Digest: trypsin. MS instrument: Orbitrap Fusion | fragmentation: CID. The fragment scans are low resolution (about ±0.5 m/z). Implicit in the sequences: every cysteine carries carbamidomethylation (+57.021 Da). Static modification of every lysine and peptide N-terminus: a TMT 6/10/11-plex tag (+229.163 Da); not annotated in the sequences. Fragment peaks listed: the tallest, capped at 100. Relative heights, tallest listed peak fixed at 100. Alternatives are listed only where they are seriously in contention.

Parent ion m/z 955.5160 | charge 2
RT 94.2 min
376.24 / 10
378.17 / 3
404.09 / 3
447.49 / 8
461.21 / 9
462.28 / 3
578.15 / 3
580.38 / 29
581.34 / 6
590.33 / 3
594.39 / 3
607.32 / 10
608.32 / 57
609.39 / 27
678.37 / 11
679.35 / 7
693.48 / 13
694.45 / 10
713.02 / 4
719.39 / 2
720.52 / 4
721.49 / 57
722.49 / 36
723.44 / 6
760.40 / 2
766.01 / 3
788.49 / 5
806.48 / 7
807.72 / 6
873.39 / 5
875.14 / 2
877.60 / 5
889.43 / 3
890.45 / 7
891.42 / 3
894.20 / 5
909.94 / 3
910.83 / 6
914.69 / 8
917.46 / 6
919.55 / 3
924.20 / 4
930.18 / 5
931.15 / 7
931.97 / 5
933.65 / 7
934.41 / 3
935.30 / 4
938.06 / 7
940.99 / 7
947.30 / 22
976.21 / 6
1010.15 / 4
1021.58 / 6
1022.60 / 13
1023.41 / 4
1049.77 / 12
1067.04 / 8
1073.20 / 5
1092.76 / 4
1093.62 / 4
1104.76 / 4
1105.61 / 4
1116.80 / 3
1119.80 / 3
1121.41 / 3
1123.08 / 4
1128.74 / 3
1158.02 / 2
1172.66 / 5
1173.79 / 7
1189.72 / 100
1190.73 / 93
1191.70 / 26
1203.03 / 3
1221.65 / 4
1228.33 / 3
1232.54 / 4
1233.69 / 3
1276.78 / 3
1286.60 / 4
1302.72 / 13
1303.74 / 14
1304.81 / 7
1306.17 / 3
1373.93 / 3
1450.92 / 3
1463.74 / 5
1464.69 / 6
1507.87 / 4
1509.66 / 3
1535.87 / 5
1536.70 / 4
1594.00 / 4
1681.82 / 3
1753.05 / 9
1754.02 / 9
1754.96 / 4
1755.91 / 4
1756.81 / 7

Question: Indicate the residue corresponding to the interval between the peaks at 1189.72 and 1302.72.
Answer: Delta = 113.00; match: leucine or isoleucine (L/I) (residue mass 113.08).

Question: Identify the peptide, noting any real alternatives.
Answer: SSGFLPASQQACAK
Posterior probability: 0.99

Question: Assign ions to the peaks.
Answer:
607.32 y(3)
678.37 y(4)
806.48 y(5)
1021.58 y(7)
1189.72 y(9)
1302.72 y(10)
461.21 b(3)
608.32 b(4)
721.49 b(5)
889.43 b(7)
1303.74 b(11)
1463.74 b(12)
917.46 y(6)-NH3
1172.66 y(9)-NH3
1286.60 b(11)-NH3
580.38 a(4)
693.48 a(5)
376.24 y(1) or a(2)
947.30 precursor-NH3^2+
462.28 b(3) isotope
609.39 b(4) isotope
1190.73 y(9) isotope
1304.81 b(11) isotope
1464.69 b(12) isotope

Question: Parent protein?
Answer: Transmembrane protein 214 (TMEM214, Q6NUQ4), residues 518 to 531.